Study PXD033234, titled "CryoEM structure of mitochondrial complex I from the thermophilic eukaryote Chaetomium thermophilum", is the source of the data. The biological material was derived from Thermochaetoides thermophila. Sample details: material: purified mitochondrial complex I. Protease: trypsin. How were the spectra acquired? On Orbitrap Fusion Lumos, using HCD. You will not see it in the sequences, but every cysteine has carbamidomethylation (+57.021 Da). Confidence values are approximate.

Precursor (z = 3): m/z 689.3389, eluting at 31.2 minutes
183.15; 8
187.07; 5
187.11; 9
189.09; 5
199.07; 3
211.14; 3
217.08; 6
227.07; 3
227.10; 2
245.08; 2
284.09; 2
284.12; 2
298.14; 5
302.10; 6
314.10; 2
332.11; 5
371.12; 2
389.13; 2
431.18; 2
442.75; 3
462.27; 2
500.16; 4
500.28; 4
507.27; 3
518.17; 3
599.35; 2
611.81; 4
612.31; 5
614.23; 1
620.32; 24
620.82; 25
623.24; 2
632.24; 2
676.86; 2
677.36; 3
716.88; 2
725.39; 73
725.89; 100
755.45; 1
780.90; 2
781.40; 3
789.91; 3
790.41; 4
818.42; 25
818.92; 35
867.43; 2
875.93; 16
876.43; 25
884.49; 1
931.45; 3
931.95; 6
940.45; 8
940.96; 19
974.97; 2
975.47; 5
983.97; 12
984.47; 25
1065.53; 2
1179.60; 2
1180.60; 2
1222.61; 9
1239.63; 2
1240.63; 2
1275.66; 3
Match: VSEDGEPIPEEERVPVER (99%)
Mods: none | Precursor error: -0.7 ppm | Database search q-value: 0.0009 | Organism: Chaetomium thermophilum | Stretches of unproven order: P9-E10, P15-R18
Ion assignments: 183.15 (internal PI-CO), 187.07 (internal GE), 187.11 (b2), 189.09 (internal SE-CO), 199.07 (internal SE-H2O), 211.14 (internal PI), 217.08 (internal SE), 227.07 (internal ED-H2O), 227.10 (internal EP), 245.08 (internal ED), 284.09 (internal EDG-H2O), 284.12 (internal GEP), 298.14 (b3-H2O), 302.10 (internal EDG), 314.10 (internal SED-H2O), 332.11 (internal SED), 389.13 (internal SEDG), 431.18 (b4), 442.75 (y7^2+), 500.28 (y4), 507.27 (y8^2+), 599.35 (y5), 611.81 (y10-NH3^2+), 612.31 (y10-NH3^2+ isotope), 620.32 (y10^2+), 620.82 (y10^2+ isotope), 676.86 (y11^2+), 677.36 (y11^2+ isotope), 716.88 (y12-NH3^2+), 725.39 (y12^2+), 725.89 (y12^2+ isotope), 755.45 (y6), 780.90 (y13-H2O^2+), 781.40 (y13-H2O^2+ isotope), 789.91 (y13^2+), 790.41 (y13^2+ isotope), 818.42 (y14^2+), 818.92 (y14^2+ isotope), 875.93 (y15^2+), 876.43 (y15^2+ isotope), 884.49 (y7), 931.45 (y16-H2O^2+), 931.95 (y16-NH3^2+), 940.45 (y16^2+), 974.97 (y17-H2O^2+), 975.47 (y17-NH3^2+), 983.97 (y17^2+), 984.47 (y17^2+ isotope), 1222.61 (y10-NH3), 1239.63 (y10), 1240.63 (y10 isotope)